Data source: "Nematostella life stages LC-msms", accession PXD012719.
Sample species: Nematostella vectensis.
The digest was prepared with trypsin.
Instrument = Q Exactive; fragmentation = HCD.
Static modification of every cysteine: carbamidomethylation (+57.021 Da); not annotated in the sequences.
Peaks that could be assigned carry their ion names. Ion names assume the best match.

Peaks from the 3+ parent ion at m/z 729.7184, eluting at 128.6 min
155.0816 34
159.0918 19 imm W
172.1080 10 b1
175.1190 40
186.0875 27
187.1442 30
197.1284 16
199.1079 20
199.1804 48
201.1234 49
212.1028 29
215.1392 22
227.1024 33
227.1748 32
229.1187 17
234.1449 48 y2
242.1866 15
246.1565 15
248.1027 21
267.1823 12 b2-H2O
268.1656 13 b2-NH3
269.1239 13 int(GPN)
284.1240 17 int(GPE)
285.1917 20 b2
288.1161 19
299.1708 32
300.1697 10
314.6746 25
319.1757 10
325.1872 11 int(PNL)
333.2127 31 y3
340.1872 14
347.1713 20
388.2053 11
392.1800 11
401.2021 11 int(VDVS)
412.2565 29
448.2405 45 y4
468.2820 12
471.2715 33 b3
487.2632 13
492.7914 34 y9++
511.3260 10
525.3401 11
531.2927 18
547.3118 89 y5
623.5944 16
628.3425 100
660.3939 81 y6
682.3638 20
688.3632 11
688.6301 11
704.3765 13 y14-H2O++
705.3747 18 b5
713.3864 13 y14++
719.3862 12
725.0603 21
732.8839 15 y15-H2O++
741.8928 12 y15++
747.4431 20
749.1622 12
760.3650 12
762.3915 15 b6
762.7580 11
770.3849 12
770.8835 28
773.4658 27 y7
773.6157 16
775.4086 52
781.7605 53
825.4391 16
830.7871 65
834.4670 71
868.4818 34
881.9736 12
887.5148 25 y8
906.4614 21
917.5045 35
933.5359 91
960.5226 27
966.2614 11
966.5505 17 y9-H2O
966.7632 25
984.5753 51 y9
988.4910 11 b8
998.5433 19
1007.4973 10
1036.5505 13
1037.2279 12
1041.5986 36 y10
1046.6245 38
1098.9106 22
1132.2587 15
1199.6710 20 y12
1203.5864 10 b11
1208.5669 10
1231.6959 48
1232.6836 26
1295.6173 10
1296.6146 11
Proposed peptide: [Carbamyl]-KIWSFGPEGTGPNLLVDVSK
How sure: high
Elemental formula: C100H155N25O30
Precursor mass error: -1.7 ppm
Matched intensity: 31%
Bonds covered: 15 of 19
Observed mass: 2186.133 Da